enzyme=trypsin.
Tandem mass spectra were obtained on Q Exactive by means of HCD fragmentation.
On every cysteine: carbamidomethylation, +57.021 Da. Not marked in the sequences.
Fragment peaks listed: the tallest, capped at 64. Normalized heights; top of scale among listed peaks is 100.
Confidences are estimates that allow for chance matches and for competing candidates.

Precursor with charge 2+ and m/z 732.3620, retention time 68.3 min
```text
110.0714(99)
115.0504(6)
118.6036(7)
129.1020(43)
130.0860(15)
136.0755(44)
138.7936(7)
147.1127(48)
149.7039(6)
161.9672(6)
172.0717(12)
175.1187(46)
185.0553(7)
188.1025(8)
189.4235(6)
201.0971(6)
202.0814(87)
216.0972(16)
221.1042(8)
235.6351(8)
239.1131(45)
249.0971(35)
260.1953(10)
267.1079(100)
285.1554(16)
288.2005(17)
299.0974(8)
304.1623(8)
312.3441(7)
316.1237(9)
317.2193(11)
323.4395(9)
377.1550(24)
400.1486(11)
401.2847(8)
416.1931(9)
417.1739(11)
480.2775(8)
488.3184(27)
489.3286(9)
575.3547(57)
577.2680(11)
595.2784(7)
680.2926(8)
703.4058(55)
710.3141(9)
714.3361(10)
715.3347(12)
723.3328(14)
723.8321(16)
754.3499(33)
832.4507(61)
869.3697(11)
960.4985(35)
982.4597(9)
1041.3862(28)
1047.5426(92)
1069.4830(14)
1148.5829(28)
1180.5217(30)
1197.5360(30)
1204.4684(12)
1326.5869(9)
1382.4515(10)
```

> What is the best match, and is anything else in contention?
SNNTSQEQSSLLR - 90%

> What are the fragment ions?
1047.5426 = y9 | 202.0814 = b2 | 832.4507 = y7 | 575.3547 = y5 | 703.4058 = y6 | 175.1187 = y1 | 960.4985 = y8 | 1148.5829 = y10 | 488.3184 = y4 | 288.2005 = y2 | 723.8321 = precursor-NH3(2+) | 417.1739 = b4 | 400.1486 = b4-NH3 | 316.1237 = b3 | 299.0974 = b3-NH3 | 401.2847 = y3 | 185.0553 = b2-NH3
Apparently also in the isolation window: HEQSIDCGGGYIK [z=2] - 147.1127 = y1 | 260.1953 = y2 | 267.1079 = b2 | 480.2775 = y4 | 595.2784 = b5 | 754.3499 = y7 | 982.4597 = y9 | 1204.4684 = b11 | 1326.5869 = y12